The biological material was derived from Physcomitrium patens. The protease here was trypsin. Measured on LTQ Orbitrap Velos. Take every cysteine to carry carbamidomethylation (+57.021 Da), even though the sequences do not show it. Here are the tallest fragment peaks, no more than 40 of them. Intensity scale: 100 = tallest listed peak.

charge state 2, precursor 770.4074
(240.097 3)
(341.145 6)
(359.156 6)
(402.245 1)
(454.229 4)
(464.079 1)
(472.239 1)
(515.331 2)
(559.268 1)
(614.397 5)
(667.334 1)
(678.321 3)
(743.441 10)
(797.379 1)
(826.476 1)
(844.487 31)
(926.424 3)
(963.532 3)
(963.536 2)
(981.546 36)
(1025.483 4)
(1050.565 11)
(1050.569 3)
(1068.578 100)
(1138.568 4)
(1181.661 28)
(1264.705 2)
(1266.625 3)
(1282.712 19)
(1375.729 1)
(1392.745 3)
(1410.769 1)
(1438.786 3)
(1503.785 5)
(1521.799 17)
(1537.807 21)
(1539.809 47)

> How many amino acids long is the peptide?
Residue count: 13.

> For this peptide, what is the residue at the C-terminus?
Arginine [R].

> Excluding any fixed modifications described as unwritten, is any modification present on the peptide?
Yes, this peptide has acetylation on the N-terminus.

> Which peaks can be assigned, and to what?
y9 1068.578, parent 1539.809, y8 981.546, y7 844.487, y10 1181.661, y11 1282.712, y6 743.441, b3-H2O 341.145, b3 359.156, y5 614.397, b4-H2O 454.229, b9 1025.483, b10 1138.568, b11 1266.625, y9-H2O 1050.569, y12-H2O 1392.745, b8 926.424, b2-H2O 240.097, b6-H2O 678.321, y4 515.331, y8-H2O 963.536, y11-H2O 1264.705, y12 1410.769, b7 797.379, b4 472.239, y3 402.245, b5 559.268, y7-H2O 826.476

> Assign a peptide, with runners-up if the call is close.
(+42.01)-SQTISHTEVLQVR
How sure: 0.99

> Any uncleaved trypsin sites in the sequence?
None were missed.